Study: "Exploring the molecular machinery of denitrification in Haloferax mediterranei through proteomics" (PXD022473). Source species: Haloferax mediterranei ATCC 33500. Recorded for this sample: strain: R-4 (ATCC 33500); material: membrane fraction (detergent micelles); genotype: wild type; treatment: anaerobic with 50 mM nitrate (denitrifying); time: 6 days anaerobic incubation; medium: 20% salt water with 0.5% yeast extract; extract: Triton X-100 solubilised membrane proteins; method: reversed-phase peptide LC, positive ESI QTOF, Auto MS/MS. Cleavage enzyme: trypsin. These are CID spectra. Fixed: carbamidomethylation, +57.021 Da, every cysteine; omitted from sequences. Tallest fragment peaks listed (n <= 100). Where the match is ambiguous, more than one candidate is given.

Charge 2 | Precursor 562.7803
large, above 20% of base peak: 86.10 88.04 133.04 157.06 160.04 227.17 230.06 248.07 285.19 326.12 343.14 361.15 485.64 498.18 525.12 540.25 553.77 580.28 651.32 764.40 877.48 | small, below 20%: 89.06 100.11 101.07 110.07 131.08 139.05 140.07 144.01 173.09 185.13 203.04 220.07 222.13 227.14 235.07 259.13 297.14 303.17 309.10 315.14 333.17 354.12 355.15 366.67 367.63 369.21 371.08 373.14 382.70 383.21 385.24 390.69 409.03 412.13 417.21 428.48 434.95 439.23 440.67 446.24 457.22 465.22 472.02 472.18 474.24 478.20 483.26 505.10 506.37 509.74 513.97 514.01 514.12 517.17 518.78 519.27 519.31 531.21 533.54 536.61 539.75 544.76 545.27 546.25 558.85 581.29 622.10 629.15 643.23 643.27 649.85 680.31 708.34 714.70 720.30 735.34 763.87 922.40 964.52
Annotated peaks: 580.28 [y4+], 651.32 [y5+], 764.40 [y6+], 382.70 [y6++], 877.48 [y7+], 964.52 [y8+], 248.07 [b2+], 361.15 [b3+], 474.24 [b4+], 545.27 [b5+], 708.34 [b6+], 230.06 [b2-H2O+], 343.14 [b3-H2O+], 133.04 [a1+], 220.07 [a2+], 446.24 [a4+], 553.77 [p-H2O++], 86.10 [imm. L/I], 101.07 [imm. Q]
Peptide: CSILAYNQR [99%]
Error: +1.4 ppm; Bonds covered: 6 of 8; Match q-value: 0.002; Precursor neutral mass: 1123.546 Da